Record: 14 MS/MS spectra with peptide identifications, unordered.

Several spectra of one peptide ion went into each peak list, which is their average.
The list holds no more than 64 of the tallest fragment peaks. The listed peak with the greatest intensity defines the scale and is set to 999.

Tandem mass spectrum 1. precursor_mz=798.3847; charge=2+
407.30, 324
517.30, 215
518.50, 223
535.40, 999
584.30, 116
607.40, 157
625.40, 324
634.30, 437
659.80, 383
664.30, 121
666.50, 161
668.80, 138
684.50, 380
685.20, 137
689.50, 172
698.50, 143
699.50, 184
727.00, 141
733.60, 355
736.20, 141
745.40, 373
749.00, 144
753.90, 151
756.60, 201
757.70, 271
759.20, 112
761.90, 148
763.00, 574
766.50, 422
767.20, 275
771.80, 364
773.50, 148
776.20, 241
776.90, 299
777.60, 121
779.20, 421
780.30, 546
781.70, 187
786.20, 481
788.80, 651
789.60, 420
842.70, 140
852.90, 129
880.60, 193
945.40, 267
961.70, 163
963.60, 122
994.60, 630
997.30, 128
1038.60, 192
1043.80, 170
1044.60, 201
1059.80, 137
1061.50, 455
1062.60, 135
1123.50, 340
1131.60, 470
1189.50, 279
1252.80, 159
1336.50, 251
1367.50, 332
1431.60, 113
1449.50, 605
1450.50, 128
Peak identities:
407.30 y(3) +FLK
535.40 y(4) +Q
634.30 y(5) +V
733.60 y(6) +V
880.60 y(7) +M(ox)
994.60 y(8) +N
1123.50 y(9) +E
1252.80 y(10) +E
1367.50 y(11) +D
684.50 y(11)^2
749.00 y(12)^2 +E
1061.50 b(9)
1189.50 b(10) +Q
1336.50 b(11) +F
1449.50 b(12) +L
517.30 y(4)-H2O
584.30 b(5)-H2O
945.40 b(8)-NH3
1431.60 b(12)-H2O
1062.60 b(9) 13C
1450.50 b(12) 13C
Proposed peptide: VEDEENM(ox)VVQFLK (confidence 0.99)

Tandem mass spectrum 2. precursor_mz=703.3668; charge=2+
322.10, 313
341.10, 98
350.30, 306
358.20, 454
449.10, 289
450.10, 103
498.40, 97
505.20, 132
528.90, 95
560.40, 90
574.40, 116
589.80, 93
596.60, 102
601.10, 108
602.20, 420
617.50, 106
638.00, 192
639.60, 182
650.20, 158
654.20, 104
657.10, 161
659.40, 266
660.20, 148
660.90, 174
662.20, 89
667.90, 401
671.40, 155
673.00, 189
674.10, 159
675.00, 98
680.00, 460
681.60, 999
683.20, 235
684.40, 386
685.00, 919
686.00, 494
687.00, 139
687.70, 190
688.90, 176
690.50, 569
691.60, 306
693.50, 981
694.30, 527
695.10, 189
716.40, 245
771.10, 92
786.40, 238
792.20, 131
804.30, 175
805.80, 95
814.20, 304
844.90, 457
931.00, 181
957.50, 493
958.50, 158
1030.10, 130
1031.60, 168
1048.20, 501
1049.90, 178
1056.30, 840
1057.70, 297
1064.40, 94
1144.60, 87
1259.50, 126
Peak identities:
358.20 y(3) +PNK
505.20 y(4) +F
602.20 y(5) +P
716.40 y(6) +N
957.50 y(8) +LQ
1056.30 y(9) +V
528.90 y(9)^2
350.30 b(2) +WY
449.10 b(3) +V
690.50 b(5) +LQ
804.30 b(6) +N
1259.50 b(10)
341.10 y(3)-NH3
786.40 b(6)-H2O
322.10 a(2)
450.10 b(3) 13C
691.60 b(5) 13C
958.50 y(8) 13C
Proposed peptide: WYVLQNPFPNK (confidence 0.99)

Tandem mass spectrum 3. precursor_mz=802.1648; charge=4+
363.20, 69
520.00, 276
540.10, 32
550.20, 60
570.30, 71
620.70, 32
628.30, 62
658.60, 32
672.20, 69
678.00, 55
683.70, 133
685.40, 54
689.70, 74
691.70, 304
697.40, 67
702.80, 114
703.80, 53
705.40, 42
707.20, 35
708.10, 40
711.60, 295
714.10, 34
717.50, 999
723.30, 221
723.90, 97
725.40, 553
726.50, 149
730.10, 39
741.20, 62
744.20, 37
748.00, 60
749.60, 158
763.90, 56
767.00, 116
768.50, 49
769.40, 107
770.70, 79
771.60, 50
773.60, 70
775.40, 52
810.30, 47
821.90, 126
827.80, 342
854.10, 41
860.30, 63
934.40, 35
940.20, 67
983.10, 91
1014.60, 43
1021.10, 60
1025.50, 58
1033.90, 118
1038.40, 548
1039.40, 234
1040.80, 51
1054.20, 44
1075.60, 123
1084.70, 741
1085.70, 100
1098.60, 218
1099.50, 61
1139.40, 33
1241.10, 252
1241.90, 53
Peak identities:
628.30 y(6)
725.40 y(7) +P
1038.40 y(10) +PSE
520.00 y(10)^2
1098.60 b(11)
940.20 b(20)^2
1033.90 b(22)^2 +ST
1084.70 b(23)^2 +T
1241.10 b(26)^2 +PSE
827.80 b(26)^3
983.10 b(31)^3
1075.60 b(23)-H2O^2
726.50 y(7) 13C
1039.40 y(10) 13C
1099.50 b(11) 13C
Proposed peptide: TGPLFGNKPADPSAKPGATASTTPSEPPPSSIK (confidence 0.90)

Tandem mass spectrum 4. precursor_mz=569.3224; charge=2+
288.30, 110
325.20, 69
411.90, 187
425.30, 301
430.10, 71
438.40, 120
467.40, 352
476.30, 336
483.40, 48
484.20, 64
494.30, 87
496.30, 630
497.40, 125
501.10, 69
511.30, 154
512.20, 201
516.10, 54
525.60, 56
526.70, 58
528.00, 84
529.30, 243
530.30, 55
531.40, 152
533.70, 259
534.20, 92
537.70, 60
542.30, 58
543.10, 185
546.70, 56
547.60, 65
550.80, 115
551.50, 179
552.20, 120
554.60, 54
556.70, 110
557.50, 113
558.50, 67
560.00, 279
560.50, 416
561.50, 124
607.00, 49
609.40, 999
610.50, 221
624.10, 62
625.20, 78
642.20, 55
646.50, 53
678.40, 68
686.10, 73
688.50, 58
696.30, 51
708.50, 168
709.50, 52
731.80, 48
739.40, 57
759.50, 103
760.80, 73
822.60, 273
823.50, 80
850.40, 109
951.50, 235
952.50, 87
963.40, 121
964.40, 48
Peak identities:
288.30 y(2) +LR
425.30 y(3) +H
496.30 y(4) +A
609.40 y(5) +I
708.50 y(6) +V
822.60 y(7) +N
411.90 y(7)^2
951.50 y(8) +E
476.30 y(8)^2
430.10 b(4)
529.30 b(5) +V
850.40 b(8) +IAH
467.40 y(8)-H2O^2
511.30 b(5)-H2O
512.20 b(5)-NH3
696.30 b(7)-NH3
560.50 prec-H2O^2
497.40 y(4) 13C
530.30 b(5) 13C
610.50 y(5) 13C
709.50 y(6) 13C
823.50 y(7) 13C
952.50 y(8) 13C
Proposed peptide: SVENVIAHLR (confidence 0.99)

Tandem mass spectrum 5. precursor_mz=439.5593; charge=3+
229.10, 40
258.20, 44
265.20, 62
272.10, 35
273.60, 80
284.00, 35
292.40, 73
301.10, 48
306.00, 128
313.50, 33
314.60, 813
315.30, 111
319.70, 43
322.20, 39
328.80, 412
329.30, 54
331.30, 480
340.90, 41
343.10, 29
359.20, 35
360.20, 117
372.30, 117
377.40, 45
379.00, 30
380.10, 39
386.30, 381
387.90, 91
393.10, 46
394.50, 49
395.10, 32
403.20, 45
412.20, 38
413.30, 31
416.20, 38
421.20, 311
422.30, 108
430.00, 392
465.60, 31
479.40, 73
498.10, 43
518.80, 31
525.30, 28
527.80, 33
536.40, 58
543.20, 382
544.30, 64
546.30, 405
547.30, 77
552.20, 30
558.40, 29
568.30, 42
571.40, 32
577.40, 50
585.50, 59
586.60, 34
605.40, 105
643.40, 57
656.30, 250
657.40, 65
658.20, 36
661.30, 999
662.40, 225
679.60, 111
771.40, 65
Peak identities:
360.20 y(3) +NVK
546.30 y(4) +W
661.30 y(5) +D
331.30 y(5)^2
387.90 y(6)^2 +L
301.10 b(2) +YH
430.00 b(3) +E
543.20 b(4) +L
656.30 b(5) +L
328.80 b(5)^2
771.40 b(6) +D
386.30 b(6)^2
544.30 b(4) 13C
547.30 y(4) 13C
657.40 b(5) 13C
662.40 y(5) 13C
Proposed peptide: YHELLDWNVK (confidence 0.99)

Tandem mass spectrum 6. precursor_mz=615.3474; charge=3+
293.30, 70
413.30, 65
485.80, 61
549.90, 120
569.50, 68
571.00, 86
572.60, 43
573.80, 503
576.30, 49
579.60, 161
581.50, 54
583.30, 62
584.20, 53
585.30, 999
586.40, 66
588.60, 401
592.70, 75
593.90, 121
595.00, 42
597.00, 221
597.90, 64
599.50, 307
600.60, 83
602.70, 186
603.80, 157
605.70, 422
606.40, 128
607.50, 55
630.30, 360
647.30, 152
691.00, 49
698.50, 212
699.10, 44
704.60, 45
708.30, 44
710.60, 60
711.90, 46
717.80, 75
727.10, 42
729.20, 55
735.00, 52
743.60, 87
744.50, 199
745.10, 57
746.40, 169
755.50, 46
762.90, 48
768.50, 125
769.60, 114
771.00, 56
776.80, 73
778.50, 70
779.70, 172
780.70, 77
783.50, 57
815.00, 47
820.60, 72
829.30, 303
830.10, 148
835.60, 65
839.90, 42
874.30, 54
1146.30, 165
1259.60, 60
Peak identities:
585.30 y(5)
293.30 y(5)^2
698.50 y(6) +L
485.80 y(9)^2 +SNA
549.90 y(10)^2 +Q
599.50 y(11)^2 +V
647.30 b(5)
746.40 b(6) +V
874.30 b(7) +Q
573.80 b(10)^2 +SNA
1259.60 b(11) +L
630.30 b(11)^2
835.60 b(15)^2
586.40 y(5) 13C
Proposed peptide: YQIEIVQSNALPSLLR (confidence 0.90)

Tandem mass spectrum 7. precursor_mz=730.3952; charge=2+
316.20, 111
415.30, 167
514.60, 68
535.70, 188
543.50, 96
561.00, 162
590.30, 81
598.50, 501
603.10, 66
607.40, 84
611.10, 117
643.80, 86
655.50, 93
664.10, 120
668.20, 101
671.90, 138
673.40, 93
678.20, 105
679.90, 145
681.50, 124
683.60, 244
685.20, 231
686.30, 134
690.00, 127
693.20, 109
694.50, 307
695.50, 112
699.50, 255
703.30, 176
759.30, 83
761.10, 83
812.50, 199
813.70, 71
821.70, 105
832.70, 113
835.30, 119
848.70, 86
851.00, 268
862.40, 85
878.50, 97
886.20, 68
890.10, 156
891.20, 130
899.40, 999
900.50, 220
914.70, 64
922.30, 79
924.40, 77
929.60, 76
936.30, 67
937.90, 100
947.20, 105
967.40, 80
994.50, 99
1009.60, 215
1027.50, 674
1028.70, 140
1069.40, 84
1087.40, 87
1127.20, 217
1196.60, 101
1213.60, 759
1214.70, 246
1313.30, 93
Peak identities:
683.60 y(5)
812.50 y(6) +E
899.40 y(7) +S
1027.50 y(8) +Q
514.60 y(8)^2
1213.60 y(10) +SV
607.40 y(10)^2
924.40 b(8)
1087.40 b(9) +Y
1196.60 y(10)-NH3
598.50 y(10)-H2O^2
316.20 b(3)-H2O
415.30 b(4)-H2O
759.30 b(7)-H2O
1069.40 b(9)-H2O
900.50 y(7) 13C
1028.70 y(8) 13C
1214.70 y(10) 13C
Proposed peptide: VFSVQSEFYILK (confidence 0.99)

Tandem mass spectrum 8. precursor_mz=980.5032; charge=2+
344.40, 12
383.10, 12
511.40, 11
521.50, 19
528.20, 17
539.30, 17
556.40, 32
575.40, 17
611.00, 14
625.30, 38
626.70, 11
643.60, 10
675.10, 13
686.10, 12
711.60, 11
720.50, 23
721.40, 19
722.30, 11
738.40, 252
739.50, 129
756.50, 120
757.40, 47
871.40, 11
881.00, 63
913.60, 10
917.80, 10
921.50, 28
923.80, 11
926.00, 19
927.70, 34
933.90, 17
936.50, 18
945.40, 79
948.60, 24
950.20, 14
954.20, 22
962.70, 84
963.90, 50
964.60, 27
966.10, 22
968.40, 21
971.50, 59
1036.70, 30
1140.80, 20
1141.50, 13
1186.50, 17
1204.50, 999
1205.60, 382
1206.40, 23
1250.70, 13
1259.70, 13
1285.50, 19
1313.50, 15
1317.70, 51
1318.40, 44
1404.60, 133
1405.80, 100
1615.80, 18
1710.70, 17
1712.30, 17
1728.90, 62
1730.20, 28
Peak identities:
921.50 y(8)
1036.70 y(9) +D
1204.50 y(11) +PA
1317.70 y(12) +I
1404.60 y(13) +S
556.40 b(5)
756.50 b(7) +SI
1728.90 b(16)
625.30 b(6)-H2O
738.40 b(7)-H2O
971.50 prec-H2O^2
1205.60 y(11) 13C
Proposed peptide: VTQNISIPADM(ox)VGC(cam)IIGR (confidence 0.99)

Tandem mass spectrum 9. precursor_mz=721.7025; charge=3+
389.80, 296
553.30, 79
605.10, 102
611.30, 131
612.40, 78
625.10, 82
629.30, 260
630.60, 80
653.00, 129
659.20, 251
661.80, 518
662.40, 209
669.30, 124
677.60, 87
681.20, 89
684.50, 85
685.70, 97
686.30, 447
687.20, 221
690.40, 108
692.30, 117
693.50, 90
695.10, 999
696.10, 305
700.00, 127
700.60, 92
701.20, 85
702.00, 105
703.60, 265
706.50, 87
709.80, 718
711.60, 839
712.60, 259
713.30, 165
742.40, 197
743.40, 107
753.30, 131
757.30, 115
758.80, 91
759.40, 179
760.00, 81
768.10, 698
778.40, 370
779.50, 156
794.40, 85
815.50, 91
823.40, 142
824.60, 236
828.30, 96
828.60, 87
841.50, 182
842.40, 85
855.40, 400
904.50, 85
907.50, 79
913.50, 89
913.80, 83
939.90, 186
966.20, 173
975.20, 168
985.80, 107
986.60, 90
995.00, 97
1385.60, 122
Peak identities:
553.30 y(4)
681.20 y(5) +Q
778.40 y(6) +P
389.80 y(6)^2
907.50 y(7) +E
605.10 y(10)^2 +EGD
661.80 y(11)^2 +N
711.60 y(12)^2 +V
768.10 y(13)^2 +I
824.60 y(14)^2 +I
975.20 y(17)^2 +TSL
629.30 b(6)
742.40 b(7) +I
841.50 b(8) +V
1385.60 b(13)
913.50 b(17)^2
995.00 b(18)^2 +Y
611.30 b(6)-H2O
823.40 b(8)-H2O
684.50 b(13)-H2O^2
904.50 b(17)-H2O^2
743.40 b(7) 13C
779.50 y(6) 13C
842.40 b(8) 13C
Proposed peptide: TLTSLIIVNEGDEPQNTYR (confidence 0.99)

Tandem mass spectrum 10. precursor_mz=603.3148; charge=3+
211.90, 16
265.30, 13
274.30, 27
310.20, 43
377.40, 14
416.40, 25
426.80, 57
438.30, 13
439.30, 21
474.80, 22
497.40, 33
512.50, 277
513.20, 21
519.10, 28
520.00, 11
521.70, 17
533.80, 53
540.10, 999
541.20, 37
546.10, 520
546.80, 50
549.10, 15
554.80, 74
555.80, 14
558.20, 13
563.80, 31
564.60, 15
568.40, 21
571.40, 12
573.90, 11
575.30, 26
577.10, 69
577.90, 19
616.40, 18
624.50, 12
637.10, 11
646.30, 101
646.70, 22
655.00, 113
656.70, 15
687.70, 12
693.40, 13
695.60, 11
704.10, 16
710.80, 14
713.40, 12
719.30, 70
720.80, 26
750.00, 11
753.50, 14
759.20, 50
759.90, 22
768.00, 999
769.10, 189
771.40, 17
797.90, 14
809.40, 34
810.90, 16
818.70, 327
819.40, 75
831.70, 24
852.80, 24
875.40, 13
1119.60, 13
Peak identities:
416.40 y(3) +IRK
426.80 y(7)^2
655.00 y(11)^2
719.30 y(12)^2 +E
768.00 y(13)^2 +P
512.50 y(13)^3
818.70 y(14)^2 +T
546.10 y(14)^3
274.30 b(3) +TAT
831.70 b(15)^2
540.10 y(14)-H2O^3
646.30 y(11)-NH3^2 or y(11)-H2O^2
Proposed peptide: TATPEQAQEVHAEIRK (confidence 0.99)

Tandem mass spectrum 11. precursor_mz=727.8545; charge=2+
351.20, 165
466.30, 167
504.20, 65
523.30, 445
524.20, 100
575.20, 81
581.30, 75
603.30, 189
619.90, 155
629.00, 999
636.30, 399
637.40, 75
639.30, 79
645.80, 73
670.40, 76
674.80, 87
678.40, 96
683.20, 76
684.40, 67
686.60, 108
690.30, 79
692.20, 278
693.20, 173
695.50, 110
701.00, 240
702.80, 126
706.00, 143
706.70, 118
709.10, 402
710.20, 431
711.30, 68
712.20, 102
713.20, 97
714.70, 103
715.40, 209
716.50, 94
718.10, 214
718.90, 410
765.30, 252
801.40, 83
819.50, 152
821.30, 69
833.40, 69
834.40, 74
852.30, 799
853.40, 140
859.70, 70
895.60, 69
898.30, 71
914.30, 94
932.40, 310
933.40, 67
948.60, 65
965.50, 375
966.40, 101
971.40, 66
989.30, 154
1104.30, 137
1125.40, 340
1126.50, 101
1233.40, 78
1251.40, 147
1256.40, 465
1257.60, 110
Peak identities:
351.20 y(3) +FGK
466.30 y(4) +D
523.30 y(5) +G
636.30 y(6) +L
765.30 y(7) +E
852.30 y(8) +S
965.50 y(9) +L
1125.40 y(10) +C(cam)
1256.40 y(11) +M
629.00 y(11)^2
678.40 y(12)^2 +V
603.30 b(5)
690.30 b(6) +S
819.50 b(7) +E
932.40 b(8) +L
989.30 b(9) +G
1104.30 b(10) +D
1251.40 b(11) +F
834.40 y(8)-H2O
948.60 y(9)-NH3
801.40 b(7)-H2O
914.30 b(8)-H2O
971.40 b(9)-H2O
1233.40 b(11)-H2O
575.20 a(5)
718.90 prec-H2O^2
524.20 y(5) 13C
637.40 y(6) 13C
853.40 y(8) 13C
933.40 b(8) 13C
966.40 y(9) 13C
1126.50 y(10) 13C
1257.60 y(11) 13C
Proposed peptide: VVMC(cam)LSELGDFGK (confidence 0.99)

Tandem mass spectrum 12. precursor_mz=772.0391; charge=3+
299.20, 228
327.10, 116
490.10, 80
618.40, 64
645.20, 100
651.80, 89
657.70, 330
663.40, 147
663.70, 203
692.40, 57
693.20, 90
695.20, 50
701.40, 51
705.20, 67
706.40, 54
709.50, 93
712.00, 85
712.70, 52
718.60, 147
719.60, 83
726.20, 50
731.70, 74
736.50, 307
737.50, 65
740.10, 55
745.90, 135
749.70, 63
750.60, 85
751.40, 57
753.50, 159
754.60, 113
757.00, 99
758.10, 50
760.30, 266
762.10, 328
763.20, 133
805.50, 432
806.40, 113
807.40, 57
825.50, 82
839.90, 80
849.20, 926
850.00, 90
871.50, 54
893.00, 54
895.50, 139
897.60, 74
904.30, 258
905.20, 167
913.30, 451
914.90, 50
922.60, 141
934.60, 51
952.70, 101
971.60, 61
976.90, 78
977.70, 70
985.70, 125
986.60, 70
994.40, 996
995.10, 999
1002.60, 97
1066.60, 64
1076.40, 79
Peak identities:
645.20 y(11)^2
718.60 y(12)^2 +F
762.10 y(13)^2 +S
805.50 y(14)^2 +S
849.20 y(15)^2 +S
913.30 y(16)^2 +Q
994.40 y(17)^2 +Y
663.70 y(17)^3
327.10 b(2) +YY
490.10 b(3) +Y
705.20 b(5) +QS
985.70 y(17)-H2O^2
299.20 a(2)
Proposed peptide: YYYQSSSFPEAIAEIDKFR (confidence 0.99)

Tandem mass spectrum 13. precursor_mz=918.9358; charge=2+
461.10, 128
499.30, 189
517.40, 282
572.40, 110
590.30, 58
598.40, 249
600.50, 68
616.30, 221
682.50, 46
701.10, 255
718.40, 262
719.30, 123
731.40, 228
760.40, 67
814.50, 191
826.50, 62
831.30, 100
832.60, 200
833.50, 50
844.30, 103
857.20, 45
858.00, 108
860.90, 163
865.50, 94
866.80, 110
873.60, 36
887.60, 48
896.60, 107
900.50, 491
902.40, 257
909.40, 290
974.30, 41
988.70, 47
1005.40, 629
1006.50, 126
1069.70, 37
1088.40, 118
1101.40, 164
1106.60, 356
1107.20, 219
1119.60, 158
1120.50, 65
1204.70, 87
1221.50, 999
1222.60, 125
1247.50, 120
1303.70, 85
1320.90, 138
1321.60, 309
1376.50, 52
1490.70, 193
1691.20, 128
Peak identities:
461.10 y(4)
590.30 y(5) +E
718.40 y(6) +Q
831.30 y(7) +I
1005.40 y(9) +SS
1106.60 y(10) +T
1221.50 y(11) +D
1320.90 y(12) +V
517.40 b(5)
616.30 b(6) +V
731.40 b(7) +D
832.60 b(8) +T
1119.60 b(11) +SSI
1247.50 b(12) +Q
1376.50 b(13) +E
1490.70 b(14) +N
572.40 y(5)-H2O
1303.70 y(12)-NH3
499.30 b(5)-H2O
598.40 b(6)-H2O
814.50 b(8)-H2O or y(7)-NH3
719.30 y(6) 13C
833.50 b(8) 13C
1120.50 b(11) 13C
1222.60 y(11) 13C
Proposed peptide: VSGC(cam)LVDTSSIQENAEK (confidence 0.99)

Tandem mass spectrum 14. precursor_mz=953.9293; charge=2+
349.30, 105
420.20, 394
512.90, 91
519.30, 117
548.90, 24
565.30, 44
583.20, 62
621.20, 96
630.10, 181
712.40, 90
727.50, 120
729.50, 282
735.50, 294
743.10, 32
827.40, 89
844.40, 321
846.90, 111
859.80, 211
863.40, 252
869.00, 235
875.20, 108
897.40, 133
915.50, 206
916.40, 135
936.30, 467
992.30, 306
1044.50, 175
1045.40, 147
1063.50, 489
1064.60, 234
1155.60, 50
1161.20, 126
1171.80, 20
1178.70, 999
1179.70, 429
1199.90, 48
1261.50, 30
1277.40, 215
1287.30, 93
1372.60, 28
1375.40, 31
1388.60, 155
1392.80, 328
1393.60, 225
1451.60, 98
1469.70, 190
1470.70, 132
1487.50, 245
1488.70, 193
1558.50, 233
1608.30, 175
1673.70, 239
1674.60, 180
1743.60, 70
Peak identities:
349.30 y(3) +DSK
420.20 y(4) +A
519.30 y(5) +V
735.50 y(7) +DT
863.40 y(8) +Q
992.30 y(9) +E
1063.50 y(10) +A
1178.70 y(11) +D
1277.40 y(12) +V
1392.80 y(13) +D
869.00 y(16)^2 +QSE
630.10 b(6)
729.50 b(7) +V
844.40 b(8) +D
915.50 b(9) +A
1044.50 b(10) +E
1287.30 b(12) +QD
1388.60 b(13) +T
1487.50 b(14) +V
1558.50 b(15) +A
1673.70 b(16) +D
1375.40 y(13)-NH3
712.40 b(7)-NH3
827.40 b(8)-NH3
897.40 b(9)-H2O
1155.60 b(11)-NH3
1469.70 b(14)-H2O
1743.60 b(17)-NH3
916.40 b(9) 13C
1045.40 b(10) 13C
1064.60 y(10) 13C
1179.70 y(11) 13C
1488.70 b(14) 13C
1674.60 b(16) 13C
Proposed peptide: VAQSEDVDAEQDTVADSK (confidence 0.99)

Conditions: Sampled organism(s): Schizosaccharomyces pombe. Fragmentation was done with CID. Fragment m/z values are accurate only to about 0.5.